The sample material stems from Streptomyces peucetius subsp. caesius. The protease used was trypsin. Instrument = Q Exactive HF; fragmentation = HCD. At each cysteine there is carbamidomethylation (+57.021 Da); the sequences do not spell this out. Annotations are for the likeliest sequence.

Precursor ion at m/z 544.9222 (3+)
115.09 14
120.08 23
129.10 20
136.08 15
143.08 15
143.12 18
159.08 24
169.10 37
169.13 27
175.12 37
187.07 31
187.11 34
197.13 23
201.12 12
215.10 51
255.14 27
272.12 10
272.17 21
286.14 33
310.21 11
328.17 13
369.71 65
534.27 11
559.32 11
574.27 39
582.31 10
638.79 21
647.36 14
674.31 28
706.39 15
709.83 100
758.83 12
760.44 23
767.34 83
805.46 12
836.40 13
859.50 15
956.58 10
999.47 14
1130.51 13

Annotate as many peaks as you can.
115.09 -> int AA-CO, 120.08 -> imm. F, 136.08 -> imm. Y, 143.08 -> int AA, 159.08 -> int DA-CO, 175.12 -> y1, 187.07 -> int DA, 187.11 -> a2, 215.10 -> b2, 255.14 -> y2-NH3, 272.12 -> int AAE, 272.17 -> y2, 286.14 -> b3, 369.71 -> y5 2+, 574.27 -> y8 2+, 582.31 -> y4, 638.79 -> y9 2+, 674.31 -> y10 2+, 709.83 -> y11 2+, 758.83 -> y12-NH3 2+, 767.34 -> y12 2+, 836.40 -> y6-NH3, 999.47 -> y7-NH3, 1130.51 -> y8-NH3

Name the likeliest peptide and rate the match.
VDAAEMYDRYFPR
Confidence: confident, 99%
Could also be: none in contention
Probable second peptide in the scan: MPVILCINK, 2+, precursor 544.31. Ions: 328.17 -> b3, 534.27 -> y4, 647.36 -> y5, 760.44 -> y6, 859.50 -> y7